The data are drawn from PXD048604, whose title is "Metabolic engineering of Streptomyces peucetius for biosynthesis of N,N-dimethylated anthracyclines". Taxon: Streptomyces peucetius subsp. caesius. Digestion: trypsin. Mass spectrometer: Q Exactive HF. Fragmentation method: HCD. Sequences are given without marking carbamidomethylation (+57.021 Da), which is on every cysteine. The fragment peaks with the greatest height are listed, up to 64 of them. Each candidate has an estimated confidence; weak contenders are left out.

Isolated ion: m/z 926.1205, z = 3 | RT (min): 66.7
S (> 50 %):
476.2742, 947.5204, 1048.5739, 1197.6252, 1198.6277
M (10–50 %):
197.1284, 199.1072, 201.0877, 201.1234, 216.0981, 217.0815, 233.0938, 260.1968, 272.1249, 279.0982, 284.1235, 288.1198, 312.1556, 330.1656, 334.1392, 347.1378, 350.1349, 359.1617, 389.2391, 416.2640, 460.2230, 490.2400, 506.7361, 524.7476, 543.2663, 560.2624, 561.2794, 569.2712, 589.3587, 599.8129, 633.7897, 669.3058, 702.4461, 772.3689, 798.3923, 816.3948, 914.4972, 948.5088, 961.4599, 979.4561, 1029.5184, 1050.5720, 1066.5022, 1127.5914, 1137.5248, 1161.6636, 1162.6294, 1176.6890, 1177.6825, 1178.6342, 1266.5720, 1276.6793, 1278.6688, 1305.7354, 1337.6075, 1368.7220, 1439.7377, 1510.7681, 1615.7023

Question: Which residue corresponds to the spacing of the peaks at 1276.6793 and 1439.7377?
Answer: The observed gap, 163.0584, agrees with the residue mass of tyrosine (Y), 163.0633.

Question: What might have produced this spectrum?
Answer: EFGRAPGTYSAEAYDITNMIISEIK 99%

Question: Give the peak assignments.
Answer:
- 1048.5739: y9
- 476.2742: y4
- 947.5204: y8
- 1276.6793: y11
- 589.3587: y5
- 1439.7377: y12
- 1266.5720: b12
- 1337.6075: b13
- 201.0877: internal AE
- 260.1968: y2
- 979.4561: b9
- 561.2794: b5
- 1137.5248: b11
- 1161.6636: y10
- 633.7897: b12^2
- 702.4461: y6
- 798.3923: b8-18
- 816.3948: b8
- 543.2663: b5-18
- 330.1656: internal DIT
- 560.2624: b11-18^2
- 279.0982: internal YD
- 334.1392: b3
- 490.2400: b4
- 201.1234: internal IS
- 1510.7681: y13
- 288.1198: internal SAE
- 524.7476: b10-18^2
- 1615.7023: b15
- 350.1349: internal AYD
- 569.2712: b11^2
- 1066.5022: b10
- 389.2391: y3
- 669.3058: b13^2
- 460.2230: internal ITNM
- 961.4599: b9-18
- 216.0981: internal TN
- 217.0815: internal SE
- 272.1249: internal AEA
- 312.1556: internal DIT-18
- 347.1378: internal TNM

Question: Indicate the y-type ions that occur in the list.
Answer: y2, y3, y4, y5, y6, y8, y9, y10, y11, y12 and y13.

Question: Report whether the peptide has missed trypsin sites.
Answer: Cleavage did not occur after R4; the total is 1.

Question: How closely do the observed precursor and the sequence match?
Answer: Referenced to the computed m/z of 926.1215, the error is -1.0 ppm.